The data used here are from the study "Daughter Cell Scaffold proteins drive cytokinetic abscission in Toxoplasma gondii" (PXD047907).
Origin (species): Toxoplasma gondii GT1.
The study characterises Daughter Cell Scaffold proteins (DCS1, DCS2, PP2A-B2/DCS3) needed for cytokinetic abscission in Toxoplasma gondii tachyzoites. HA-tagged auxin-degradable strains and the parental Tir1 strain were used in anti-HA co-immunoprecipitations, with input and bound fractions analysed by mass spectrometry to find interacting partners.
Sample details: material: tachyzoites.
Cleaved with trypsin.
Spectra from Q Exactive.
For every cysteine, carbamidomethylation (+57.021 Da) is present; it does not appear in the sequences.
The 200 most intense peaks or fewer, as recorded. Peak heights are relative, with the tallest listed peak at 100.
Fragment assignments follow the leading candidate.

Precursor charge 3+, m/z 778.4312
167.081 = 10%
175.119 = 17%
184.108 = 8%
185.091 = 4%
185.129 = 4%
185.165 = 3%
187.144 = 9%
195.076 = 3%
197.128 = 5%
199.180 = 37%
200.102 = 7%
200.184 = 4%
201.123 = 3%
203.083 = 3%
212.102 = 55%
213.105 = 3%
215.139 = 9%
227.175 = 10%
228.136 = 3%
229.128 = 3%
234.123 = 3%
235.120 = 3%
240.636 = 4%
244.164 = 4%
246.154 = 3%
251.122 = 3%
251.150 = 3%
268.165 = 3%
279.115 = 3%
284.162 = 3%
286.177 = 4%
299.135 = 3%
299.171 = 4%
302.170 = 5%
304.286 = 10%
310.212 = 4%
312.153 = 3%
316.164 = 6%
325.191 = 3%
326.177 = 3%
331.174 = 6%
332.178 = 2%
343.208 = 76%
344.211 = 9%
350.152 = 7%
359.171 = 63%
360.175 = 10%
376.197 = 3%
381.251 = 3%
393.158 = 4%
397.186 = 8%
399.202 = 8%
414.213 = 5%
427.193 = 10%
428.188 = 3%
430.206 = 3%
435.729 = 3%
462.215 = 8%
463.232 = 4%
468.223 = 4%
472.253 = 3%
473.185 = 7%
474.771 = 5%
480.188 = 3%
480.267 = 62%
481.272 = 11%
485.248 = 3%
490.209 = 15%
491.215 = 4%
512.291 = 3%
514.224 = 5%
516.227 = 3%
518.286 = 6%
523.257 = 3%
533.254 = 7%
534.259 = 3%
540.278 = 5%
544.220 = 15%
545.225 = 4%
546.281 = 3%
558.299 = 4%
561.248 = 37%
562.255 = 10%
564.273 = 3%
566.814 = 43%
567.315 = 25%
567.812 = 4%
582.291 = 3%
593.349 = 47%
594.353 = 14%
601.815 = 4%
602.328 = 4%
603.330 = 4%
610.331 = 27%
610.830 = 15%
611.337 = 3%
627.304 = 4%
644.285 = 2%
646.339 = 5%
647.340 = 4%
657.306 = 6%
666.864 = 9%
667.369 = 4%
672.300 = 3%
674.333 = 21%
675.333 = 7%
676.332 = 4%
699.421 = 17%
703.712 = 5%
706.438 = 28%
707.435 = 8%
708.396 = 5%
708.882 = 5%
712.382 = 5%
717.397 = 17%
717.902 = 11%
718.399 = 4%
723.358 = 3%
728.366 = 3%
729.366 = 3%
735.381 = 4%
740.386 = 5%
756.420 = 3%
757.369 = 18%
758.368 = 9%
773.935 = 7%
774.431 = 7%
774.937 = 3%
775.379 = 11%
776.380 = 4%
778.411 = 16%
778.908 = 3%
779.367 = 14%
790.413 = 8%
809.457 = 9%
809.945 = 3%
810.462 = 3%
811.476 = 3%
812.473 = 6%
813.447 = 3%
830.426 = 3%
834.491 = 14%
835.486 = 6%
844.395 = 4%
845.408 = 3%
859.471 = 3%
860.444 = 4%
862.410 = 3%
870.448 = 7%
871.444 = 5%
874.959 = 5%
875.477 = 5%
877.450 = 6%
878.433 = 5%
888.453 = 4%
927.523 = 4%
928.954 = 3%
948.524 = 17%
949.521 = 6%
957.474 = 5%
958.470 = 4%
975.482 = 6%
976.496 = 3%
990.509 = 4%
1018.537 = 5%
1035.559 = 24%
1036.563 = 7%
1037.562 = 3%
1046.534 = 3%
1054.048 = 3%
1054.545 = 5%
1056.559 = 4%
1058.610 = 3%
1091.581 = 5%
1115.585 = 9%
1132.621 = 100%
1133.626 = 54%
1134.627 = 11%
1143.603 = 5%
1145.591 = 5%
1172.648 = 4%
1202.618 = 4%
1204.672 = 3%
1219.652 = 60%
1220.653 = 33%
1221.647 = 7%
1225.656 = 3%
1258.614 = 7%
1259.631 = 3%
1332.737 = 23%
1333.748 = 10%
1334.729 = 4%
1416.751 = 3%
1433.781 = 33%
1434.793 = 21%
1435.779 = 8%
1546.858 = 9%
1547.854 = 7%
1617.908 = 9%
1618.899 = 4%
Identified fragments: [(175.119, "y_1"), (246.154, "y_2"), (343.208, "y_3"), (480.267, "y_4"), (240.636, "y_4(2+)"), (593.349, "y_5"), (706.438, "y_6"), (834.491, "y_7"), (948.524, "y_8"), (474.771, "y_8(2+)"), (1035.559, "y_9"), (518.286, "y_9(2+)"), (1132.621, "y_10"), (566.814, "y_10(2+)"), (1219.652, "y_11"), (610.331, "y_11(2+)"), (1332.737, "y_12"), (666.864, "y_12(2+)"), (1433.781, "y_13"), (717.397, "y_13(2+)"), (1546.858, "y_14"), (773.935, "y_14(2+)"), (1617.908, "y_15"), (809.457, "y_15(2+)"), (1054.048, "y_19(2+)"), (227.175, "b_2"), (229.128, "y_2-NH3"), (326.177, "y_3-NH3"), (1018.537, "y_9-NH3"), (1115.585, "y_10-NH3"), (558.299, "y_10-NH3(2+)"), (1202.618, "y_11-NH3"), (601.815, "y_11-NH3(2+)"), (1416.751, "y_13-NH3"), (708.396, "y_13-H2O(2+)"), (708.882, "y_13-NH3(2+)"), (199.180, "a_2"), (167.081, "int. SP-H2O"), (184.108, "int. PN-CO"), (185.091, "int. SP"), (185.129, "int. AI"), (187.144, "int. IT-CO"), (197.128, "int. IT-H2O"), (201.123, "int. LS"), (203.083, "int. MA"), (212.102, "int. PN"), (215.139, "int. IT"), (235.120, "int. HP"), (251.122, "int. FM-CO"), (251.150, "int. IH"), (268.165, "int. AIT-H2O"), (279.115, "int. FM"), (284.162, "int. TLS-H2O"), (286.177, "int. AIT"), (299.135, "int. PSN"), (302.170, "int. TLS"), (350.152, "int. FMA"), (359.171, "int. PNF"), (393.158, "int. NFM"), (427.193, "int. PSNQ"), (472.253, "int. LPNF"), (490.209, "int. PNFM"), (540.278, "int. PSNQI"), (561.248, "int. PNFMA"), (674.333, "int. PNFMAI"), (200.184, "a_2+i"), (213.105, "int. PN+i"), (344.211, "y_3+i"), (360.175, "int. PNF+i"), (481.272, "y_4+i"), (491.215, "int. PNFM+i"), (562.255, "int. PNFMA+i"), (567.315, "y_10(2+)+i"), (567.812, "y_10(2+)+2i"), (594.353, "y_5+i"), (610.830, "y_11(2+)+i"), (611.337, "y_11(2+)+2i"), (667.369, "y_12(2+)+i"), (675.333, "int. PNFMAI+i"), (676.332, "int. PNFMAI+2i"), (707.435, "y_6+i"), (717.902, "y_13(2+)+i"), (718.399, "y_13(2+)+2i"), (774.431, "y_14(2+)+i"), (774.937, "y_14(2+)+2i"), (949.521, "y_8+i"), (1036.563, "y_9+i"), (1037.562, "y_9+2i"), (1054.545, "y_19(2+)+i"), (1133.626, "y_10+i"), (1134.627, "y_10+2i"), (1220.653, "y_11+i"), (1221.647, "y_11+2i"), (1333.748, "y_12+i"), (1434.793, "y_13+i"), (1547.854, "y_14+i"), (1618.899, "y_15+i")]
Possible peptides: {"LLPNFMAITLSPSNQIIHPAR": "high, 99%"}
Modified residues: none
Error: -0.3 ppm
Share of listed intensity explained: 73%
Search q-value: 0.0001
Protein: NAD/NADP octopine/nopaline dehydrogenase, alpha-helical domain-containing protein (TGGT1_290200, S7VXT3)
Position in protein: 207-227
Organism: Toxoplasma gondii